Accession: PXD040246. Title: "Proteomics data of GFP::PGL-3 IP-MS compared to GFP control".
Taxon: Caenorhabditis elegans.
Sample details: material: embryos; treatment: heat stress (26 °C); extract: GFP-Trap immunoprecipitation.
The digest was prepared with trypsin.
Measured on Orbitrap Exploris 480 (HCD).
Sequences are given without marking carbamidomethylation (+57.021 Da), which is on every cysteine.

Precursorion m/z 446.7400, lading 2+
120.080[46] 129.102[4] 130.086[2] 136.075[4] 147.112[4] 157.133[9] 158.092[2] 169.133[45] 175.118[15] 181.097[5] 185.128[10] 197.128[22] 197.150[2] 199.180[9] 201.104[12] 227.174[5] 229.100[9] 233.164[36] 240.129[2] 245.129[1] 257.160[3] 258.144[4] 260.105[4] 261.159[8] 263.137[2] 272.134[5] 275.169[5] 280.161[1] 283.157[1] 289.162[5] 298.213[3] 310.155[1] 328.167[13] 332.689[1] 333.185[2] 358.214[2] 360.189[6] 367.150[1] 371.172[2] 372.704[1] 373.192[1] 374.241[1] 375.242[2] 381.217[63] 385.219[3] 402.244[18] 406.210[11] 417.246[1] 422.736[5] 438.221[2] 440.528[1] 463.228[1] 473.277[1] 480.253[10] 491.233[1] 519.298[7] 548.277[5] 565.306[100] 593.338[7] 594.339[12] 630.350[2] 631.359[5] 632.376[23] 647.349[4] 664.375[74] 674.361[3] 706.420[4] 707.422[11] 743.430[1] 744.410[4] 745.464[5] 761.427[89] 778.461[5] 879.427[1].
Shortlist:
1. MPVYLNR - 0.99
Chemical formula: C40H65N11O10S; Mass error: +2.0 ppm; Explained intensity: 63%; From protein: Vitellogenin-6 (vit-6, P18948); Residues: 592-598; Measured neutral mass: 891.465 Da; Peptide ends: one end was not made by the enzyme; Residues whose order the peaks leave open: none
Ions assigned:
175.118,y1 +R
289.162,y2 +N
402.244,y3 +L
565.306,y4 +Y
283.157,y4²⁺
664.375,y5 +V
332.689,y5²⁺
761.427,y6 +P
381.217,y6²⁺
229.100,b2 +MP
328.167,b3 +V
491.233,b4 +Y
158.092,y1-NH3
272.134,y2-NH3
385.219,y3-NH3
548.277,y4-NH3
647.349,y5-NH3
372.704,y6-NH3²⁺
310.155,b3-H2O
201.104,a2
438.221,parent-NH3²⁺
169.133,internal PV-CO
197.128,internal PV
263.137,internal VY
360.189,internal PVY
473.277,internal PVYL
136.075,Y immonium